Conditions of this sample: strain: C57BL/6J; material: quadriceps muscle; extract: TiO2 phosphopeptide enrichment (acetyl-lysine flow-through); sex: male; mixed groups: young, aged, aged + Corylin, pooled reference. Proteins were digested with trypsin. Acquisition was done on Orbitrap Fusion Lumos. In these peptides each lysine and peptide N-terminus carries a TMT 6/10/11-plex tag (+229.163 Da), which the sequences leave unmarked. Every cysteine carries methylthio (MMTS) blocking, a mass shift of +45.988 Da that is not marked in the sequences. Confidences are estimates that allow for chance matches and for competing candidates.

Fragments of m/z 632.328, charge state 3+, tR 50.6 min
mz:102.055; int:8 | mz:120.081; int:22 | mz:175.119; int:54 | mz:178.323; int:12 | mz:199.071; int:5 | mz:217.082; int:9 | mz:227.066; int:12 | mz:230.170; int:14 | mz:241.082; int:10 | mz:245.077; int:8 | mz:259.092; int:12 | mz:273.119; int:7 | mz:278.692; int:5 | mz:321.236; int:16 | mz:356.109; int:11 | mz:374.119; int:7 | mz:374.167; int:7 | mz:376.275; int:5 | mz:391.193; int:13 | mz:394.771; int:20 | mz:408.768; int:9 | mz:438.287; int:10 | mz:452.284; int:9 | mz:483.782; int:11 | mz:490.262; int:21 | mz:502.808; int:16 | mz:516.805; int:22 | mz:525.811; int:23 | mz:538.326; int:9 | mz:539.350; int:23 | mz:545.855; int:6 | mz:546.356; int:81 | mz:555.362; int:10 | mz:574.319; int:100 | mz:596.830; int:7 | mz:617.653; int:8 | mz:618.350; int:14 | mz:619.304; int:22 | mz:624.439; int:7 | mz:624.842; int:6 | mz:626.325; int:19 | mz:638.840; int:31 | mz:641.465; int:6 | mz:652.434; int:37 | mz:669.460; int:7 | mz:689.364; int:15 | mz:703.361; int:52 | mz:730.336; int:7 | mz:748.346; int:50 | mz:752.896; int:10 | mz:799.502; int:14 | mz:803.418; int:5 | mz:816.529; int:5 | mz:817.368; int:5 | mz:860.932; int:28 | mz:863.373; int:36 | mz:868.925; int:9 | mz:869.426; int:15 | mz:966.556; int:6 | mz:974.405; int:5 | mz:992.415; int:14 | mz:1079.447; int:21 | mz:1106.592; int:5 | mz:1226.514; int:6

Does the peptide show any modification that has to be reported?
Yes, report deamidation on N8.

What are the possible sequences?
#1 RIGIFSEN(+0.98)EEVTDR 99%

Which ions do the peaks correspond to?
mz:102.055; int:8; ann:imm(E) | mz:120.081; int:22; ann:imm(F) | mz:175.119; int:54; ann:y1 | mz:178.323; int:12; ann:? | mz:199.071; int:5; ann:internal SE-18 | mz:217.082; int:9; ann:internal SE | mz:227.066; int:12; ann:internal EN(+0.98)-18 | mz:230.170; int:14; ann:tag ion | mz:241.082; int:10; ann:internal EE-18 | mz:245.077; int:8; ann:internal EN(+0.98) | mz:259.092; int:12; ann:internal EE | mz:273.119; int:7; ann:y2-17 | mz:278.692; int:5; ann:b3^2 | mz:321.236; int:16; ann:? | mz:356.109; int:11; ann:internal EN(+0.98)E-18 | mz:374.119; int:7; ann:internal EN(+0.98)E | mz:374.167; int:7; ann:y3-17 | mz:376.275; int:5; ann:? | mz:391.193; int:13; ann:y3 | mz:394.771; int:20; ann:? | mz:408.768; int:9; ann:b5^2 | mz:438.287; int:10; ann:? | mz:452.284; int:9; ann:b6^2 | mz:483.782; int:11; ann:? | mz:490.262; int:21; ann:y4 | mz:502.808; int:16; ann:? | mz:516.805; int:22; ann:b7^2 | mz:525.811; int:23; ann:? | mz:538.326; int:9; ann:? | mz:539.350; int:23; ann:b3-17 | mz:545.855; int:6; ann:? | mz:546.356; int:81; ann:? | mz:555.362; int:10; ann:? | mz:574.319; int:100; ann:b8^2 | mz:596.830; int:7; ann:? | mz:617.653; int:8; ann:? | mz:618.350; int:14; ann:? | mz:619.304; int:22; ann:y5 | mz:624.439; int:7; ann:? | mz:624.842; int:6; ann:? | mz:626.325; int:19; ann:precursor-18^3 | mz:638.840; int:31; ann:b9^2 | mz:641.465; int:6; ann:a4 | mz:652.434; int:37; ann:b4-17 | mz:669.460; int:7; ann:b4 | mz:689.364; int:15; ann:? | mz:703.361; int:52; ann:b10^2 | mz:730.336; int:7; ann:y6-18 | mz:748.346; int:50; ann:y6 | mz:752.896; int:10; ann:b11^2 | mz:799.502; int:14; ann:b5-17 | mz:803.418; int:5; ann:b12^2 | mz:816.529; int:5; ann:b5 | mz:817.368; int:5; ann:? | mz:860.932; int:28; ann:b13^2 | mz:863.373; int:36; ann:y7 | mz:868.925; int:9; ann:? | mz:869.426; int:15; ann:? | mz:966.556; int:6; ann:? | mz:974.405; int:5; ann:y8-18 | mz:992.415; int:14; ann:y8 | mz:1079.447; int:21; ann:y9 | mz:1106.592; int:5; ann:? | mz:1226.514; int:6; ann:y10

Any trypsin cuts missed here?
Cleavage was missed after R1, for a total of 1.